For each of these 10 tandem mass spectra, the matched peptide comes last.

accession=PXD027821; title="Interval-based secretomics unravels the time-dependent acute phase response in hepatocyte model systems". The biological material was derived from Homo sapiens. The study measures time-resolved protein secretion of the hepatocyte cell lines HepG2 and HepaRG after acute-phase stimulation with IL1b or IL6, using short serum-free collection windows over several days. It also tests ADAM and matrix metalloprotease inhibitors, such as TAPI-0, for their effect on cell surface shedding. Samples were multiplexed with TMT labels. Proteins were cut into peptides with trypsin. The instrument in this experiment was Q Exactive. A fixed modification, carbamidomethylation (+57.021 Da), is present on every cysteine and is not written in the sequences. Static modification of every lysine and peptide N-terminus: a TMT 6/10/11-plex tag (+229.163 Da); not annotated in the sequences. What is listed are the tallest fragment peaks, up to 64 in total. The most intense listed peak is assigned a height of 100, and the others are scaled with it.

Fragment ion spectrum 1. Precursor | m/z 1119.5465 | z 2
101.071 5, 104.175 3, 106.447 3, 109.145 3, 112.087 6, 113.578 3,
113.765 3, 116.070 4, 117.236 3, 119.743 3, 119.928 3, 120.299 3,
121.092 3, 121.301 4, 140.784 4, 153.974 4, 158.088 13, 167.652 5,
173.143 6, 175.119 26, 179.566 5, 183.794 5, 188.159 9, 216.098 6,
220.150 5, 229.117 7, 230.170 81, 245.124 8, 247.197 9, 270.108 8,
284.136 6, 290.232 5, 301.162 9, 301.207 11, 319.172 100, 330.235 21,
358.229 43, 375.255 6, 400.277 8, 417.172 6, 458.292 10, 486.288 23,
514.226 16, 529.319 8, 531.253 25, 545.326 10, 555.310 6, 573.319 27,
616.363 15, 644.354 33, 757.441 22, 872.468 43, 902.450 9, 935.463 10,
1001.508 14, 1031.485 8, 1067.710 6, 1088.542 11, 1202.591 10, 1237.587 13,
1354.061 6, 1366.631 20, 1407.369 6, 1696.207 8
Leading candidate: QQSALDESNTYQLPDGSR
Est. probability: 0.99
Calculated mass: 2237.0763 Da | Observed mass: 2237.078 Da
Interpreted peaks: 101.071 imm. Q; 112.087 imm. R-NH3; 175.119 y1; 216.098 int(QS); 229.117 int(LD); 230.170 whole tag; 245.124 y2-NH3; 270.108 int(PDG); 301.162 y3-H2O; 319.172 y3; 330.235 a1; 358.229 b1; 417.172 y4-NH3; 458.292 a2; 486.288 b2; 514.226 y5-NH3; 531.253 y5; 545.326 a3; 555.310 b3-H2O; 573.319 b3; 616.363 a4; 644.354 b4; 757.441 b5; 872.468 b6; 935.463 y8; 1001.508 b7; 1088.542 b8; 1202.591 b9; 1237.587 y11; 1366.631 y12

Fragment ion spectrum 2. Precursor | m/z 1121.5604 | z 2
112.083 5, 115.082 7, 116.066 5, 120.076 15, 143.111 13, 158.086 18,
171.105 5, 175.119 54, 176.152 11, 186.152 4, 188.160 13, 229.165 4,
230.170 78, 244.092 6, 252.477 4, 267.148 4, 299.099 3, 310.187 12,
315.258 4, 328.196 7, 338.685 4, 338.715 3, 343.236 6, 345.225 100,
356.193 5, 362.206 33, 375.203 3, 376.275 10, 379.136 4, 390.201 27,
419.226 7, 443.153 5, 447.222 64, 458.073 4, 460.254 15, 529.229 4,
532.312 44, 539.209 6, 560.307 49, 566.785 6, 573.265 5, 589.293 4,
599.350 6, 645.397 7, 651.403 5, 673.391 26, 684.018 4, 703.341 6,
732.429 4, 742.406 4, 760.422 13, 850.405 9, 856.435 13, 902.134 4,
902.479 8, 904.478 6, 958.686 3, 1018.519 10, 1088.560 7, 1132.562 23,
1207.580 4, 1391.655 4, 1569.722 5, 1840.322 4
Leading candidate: CGILSSGNNLFFNEDGLR
Est. probability: 0.99
Calculated mass: 2241.1051 Da | Observed mass: 2241.106 Da
Interpreted peaks: 175.119 y1; 230.170 whole tag; 244.092 int(NE); 328.196 y3-NH3; 345.225 y3; 362.206 a1; 375.203 int(NLF); 390.201 b1; 419.226 a2; 447.222 b2; 460.254 y4; 532.312 a3; 560.307 b3; 589.293 y5; 645.397 a4; 673.391 b4; 703.341 y6; 732.429 a5; 742.406 b5-H2O; 760.422 b5; 850.405 y7; 904.478 b7; 1018.519 b8; 1132.562 b9; 1207.580 y10-NH3; 1569.722 y14

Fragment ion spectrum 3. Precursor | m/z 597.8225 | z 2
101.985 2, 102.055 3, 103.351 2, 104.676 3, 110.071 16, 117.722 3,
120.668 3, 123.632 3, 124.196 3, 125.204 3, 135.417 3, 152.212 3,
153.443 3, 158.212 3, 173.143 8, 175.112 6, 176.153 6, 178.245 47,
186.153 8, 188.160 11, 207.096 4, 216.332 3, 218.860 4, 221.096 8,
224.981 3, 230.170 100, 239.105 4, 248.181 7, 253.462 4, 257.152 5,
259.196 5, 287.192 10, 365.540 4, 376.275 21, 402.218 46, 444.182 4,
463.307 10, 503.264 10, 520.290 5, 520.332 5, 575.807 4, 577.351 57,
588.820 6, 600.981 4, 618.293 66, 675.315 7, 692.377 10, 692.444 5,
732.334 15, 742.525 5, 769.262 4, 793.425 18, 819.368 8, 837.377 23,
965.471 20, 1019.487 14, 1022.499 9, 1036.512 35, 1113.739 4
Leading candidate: GDTDGGSK
Est. probability: 0.99
Calculated mass: 1193.6294 Da | Observed mass: 1193.630 Da
Interpreted peaks: 230.170 whole tag; 259.196 a1; 287.192 b1; 376.275 y1; 402.218 b2; 463.307 y2; 503.264 b3; 520.332 y3; 577.351 y4; 588.820 precursor-H2O(2+); 618.293 b4; 675.315 b5; 692.377 y5; 732.334 b6; 793.425 y6; 819.368 b7

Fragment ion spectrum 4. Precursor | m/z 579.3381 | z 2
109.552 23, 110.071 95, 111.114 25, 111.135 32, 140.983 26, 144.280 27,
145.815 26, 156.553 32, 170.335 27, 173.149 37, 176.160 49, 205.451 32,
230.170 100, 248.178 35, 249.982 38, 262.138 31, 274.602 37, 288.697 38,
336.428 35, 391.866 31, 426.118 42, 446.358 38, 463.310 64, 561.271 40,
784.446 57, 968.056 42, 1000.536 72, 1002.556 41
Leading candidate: GSPSHSK
Est. probability: 0.90
Calculated mass: 1156.6606 Da | Observed mass: 1156.662 Da
Interpreted peaks: 110.071 imm. H; 230.170 whole tag; 463.310 y2; 784.446 y5

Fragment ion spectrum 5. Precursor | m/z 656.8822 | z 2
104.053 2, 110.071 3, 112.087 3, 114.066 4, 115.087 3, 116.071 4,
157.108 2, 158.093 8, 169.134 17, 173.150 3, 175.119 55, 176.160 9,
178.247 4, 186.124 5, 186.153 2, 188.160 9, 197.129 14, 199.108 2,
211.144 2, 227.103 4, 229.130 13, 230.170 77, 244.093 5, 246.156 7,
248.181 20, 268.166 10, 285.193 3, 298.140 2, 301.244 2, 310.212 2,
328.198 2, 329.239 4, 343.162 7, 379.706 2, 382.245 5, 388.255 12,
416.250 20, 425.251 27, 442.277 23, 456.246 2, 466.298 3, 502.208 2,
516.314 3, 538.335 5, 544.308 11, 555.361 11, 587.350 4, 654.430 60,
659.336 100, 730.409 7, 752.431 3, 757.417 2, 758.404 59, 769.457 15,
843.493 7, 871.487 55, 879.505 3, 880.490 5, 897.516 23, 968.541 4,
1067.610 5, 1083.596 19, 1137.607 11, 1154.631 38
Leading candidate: WQDVLPVAR
Est. probability: 0.99
Calculated mass: 1311.7502 Da | Observed mass: 1311.750 Da
Interpreted peaks: 112.087 imm. R-NH3; 157.108 y1-H2O; 158.093 y1-NH3; 169.134 int(PV-CO); 175.119 y1; 197.129 int(PV); 211.144 int(LP); 229.130 y2-NH3; 230.170 whole tag; 244.093 int(QD); 246.156 y2; 268.166 int(PVA); 310.212 int(VLP); 328.198 y3-NH3; 343.162 int(QDV); 388.255 a1; 416.250 b1; 425.251 y4-NH3; 442.277 y4; 456.246 int(QDVL); 516.314 a2; 538.335 y5-NH3; 544.308 b2; 555.361 y5; 654.430 y6; 659.336 b3; 730.409 a4; 752.431 y7-NH3; 758.404 b4; 769.457 y7; 843.493 a5; 871.487 b5; 879.505 y8-H2O; 880.490 y8-NH3; 897.516 y8; 968.541 b6; 1067.610 b7

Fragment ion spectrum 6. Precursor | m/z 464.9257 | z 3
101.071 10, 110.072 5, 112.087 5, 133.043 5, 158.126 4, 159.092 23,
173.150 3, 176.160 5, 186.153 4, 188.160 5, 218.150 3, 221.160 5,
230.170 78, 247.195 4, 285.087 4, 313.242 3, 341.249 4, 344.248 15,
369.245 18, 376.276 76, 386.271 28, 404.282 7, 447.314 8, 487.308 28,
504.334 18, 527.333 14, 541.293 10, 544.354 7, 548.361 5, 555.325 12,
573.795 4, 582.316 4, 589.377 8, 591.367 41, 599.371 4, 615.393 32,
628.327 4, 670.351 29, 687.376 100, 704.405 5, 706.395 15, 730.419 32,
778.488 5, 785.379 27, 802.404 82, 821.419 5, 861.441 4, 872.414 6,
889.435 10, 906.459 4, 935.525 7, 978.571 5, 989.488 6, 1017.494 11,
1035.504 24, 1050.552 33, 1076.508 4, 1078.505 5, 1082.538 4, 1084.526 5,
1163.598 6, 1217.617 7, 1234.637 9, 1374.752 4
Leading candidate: RWDDSQK
Est. probability: 0.99
Calculated mass: 1391.7563 Da | Observed mass: 1391.755 Da
Interpreted peaks: 101.071 imm. Q; 112.087 imm. R-NH3; 159.092 imm. W; 230.170 whole tag; 376.276 y1; 386.271 b1; 487.308 y2-NH3; 504.334 y2; 544.354 a2; 555.325 b2-NH3; 591.367 y3; 670.351 b3-NH3; 687.376 b3; 706.395 y4; 785.379 b4-NH3; 802.404 b4; 821.419 y5; 861.441 a5; 872.414 b5-NH3; 889.435 b5; 989.488 y6-H2O; 1017.494 b6

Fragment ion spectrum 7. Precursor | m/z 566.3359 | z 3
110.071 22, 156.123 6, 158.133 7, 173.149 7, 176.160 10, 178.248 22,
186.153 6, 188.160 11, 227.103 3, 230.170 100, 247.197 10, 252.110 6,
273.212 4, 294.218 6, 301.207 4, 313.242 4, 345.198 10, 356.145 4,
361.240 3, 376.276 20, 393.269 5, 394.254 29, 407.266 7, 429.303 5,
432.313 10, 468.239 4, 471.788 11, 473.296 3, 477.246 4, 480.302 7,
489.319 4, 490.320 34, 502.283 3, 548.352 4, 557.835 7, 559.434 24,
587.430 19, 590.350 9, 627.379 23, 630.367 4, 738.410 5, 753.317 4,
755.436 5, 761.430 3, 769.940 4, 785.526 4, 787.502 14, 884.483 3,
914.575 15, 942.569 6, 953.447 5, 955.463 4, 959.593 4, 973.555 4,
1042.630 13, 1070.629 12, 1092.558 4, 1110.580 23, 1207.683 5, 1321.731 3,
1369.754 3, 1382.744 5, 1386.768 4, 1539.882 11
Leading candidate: KPEEQHNK
Est. probability: 0.99
Calculated mass: 1695.9877 Da | Observed mass: 1695.986 Da
Interpreted peaks: 110.071 imm. H; 230.170 whole tag; 294.218 b1(2+); 356.145 int(PEE); 376.276 y1; 407.266 b3(2+); 471.788 b4(2+); 473.296 y2-NH3; 490.320 y2; 559.434 a1; 587.430 b1; 627.379 y3; 738.410 y4-NH3; 755.436 y4; 785.526 a3; 884.483 y5; 914.575 a4; 942.569 b4; 1042.630 a5; 1070.629 b5; 1092.558 y7-H2O; 1110.580 y7; 1207.683 b6; 1321.731 b7

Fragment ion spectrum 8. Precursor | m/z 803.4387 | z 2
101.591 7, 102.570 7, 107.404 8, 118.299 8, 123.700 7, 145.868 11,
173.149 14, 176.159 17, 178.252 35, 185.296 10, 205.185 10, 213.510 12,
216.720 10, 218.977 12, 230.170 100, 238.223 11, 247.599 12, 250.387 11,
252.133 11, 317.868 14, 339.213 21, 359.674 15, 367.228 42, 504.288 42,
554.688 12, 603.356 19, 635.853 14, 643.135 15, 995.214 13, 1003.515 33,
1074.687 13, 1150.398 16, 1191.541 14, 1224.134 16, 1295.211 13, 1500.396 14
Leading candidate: HHVPQQCNK
Est. probability: 0.90
Calculated mass: 1604.8611 Da | Observed mass: 1604.863 Da
Interpreted peaks: 230.170 whole tag; 367.228 b1; 504.288 b2; 603.356 b3; 1003.515 y6

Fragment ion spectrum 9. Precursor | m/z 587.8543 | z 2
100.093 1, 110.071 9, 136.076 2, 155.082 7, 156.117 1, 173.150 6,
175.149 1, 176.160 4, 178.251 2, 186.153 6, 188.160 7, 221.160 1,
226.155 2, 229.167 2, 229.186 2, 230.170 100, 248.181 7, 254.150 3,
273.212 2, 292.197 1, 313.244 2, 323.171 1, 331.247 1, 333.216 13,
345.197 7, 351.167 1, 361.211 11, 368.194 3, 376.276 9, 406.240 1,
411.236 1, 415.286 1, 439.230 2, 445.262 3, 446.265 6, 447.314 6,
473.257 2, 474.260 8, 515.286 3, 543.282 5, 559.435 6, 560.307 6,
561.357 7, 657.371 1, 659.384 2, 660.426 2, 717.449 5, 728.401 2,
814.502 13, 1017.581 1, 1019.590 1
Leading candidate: MPGVNAK
Est. probability: 0.99
Calculated mass: 1173.6946 Da | Observed mass: 1173.694 Da
Interpreted peaks: 230.170 whole tag; 254.150 int(PGV); 333.216 a1; 361.211 b1; 368.194 int(PGVN); 376.276 y1; 439.230 int(PGVNA); 447.314 y2; 515.286 b3; 561.357 y3; 660.426 y4; 717.449 y5; 728.401 b5; 814.502 y6

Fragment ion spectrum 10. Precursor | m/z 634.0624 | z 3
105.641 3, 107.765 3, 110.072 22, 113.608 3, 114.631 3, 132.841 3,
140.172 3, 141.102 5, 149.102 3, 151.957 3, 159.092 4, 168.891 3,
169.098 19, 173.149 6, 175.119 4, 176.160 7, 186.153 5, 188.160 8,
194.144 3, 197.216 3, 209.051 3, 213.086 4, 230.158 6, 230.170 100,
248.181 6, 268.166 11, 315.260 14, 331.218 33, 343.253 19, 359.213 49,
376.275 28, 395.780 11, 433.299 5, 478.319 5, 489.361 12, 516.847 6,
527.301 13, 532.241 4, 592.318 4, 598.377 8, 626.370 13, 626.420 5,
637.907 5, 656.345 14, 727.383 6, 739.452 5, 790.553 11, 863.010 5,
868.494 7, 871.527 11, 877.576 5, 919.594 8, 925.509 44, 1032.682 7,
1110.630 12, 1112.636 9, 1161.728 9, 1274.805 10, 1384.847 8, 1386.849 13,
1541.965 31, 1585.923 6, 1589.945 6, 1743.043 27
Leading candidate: EPAVLELEGKK
Est. probability: 0.99
Calculated mass: 1899.1649 Da | Observed mass: 1899.165 Da
Interpreted peaks: 230.170 whole tag; 268.166 int(PAV); 331.218 a1; 359.213 b1; 376.275 y1; 395.780 y3(2+); 516.847 y5(2+); 527.301 b3; 598.377 a4; 626.370 b4; 637.907 y7(2+); 739.452 b5; 790.553 y3; 868.494 b6; 919.594 y4; 1032.682 y5; 1110.630 b8; 1161.728 y6; 1274.805 y7; 1541.965 y10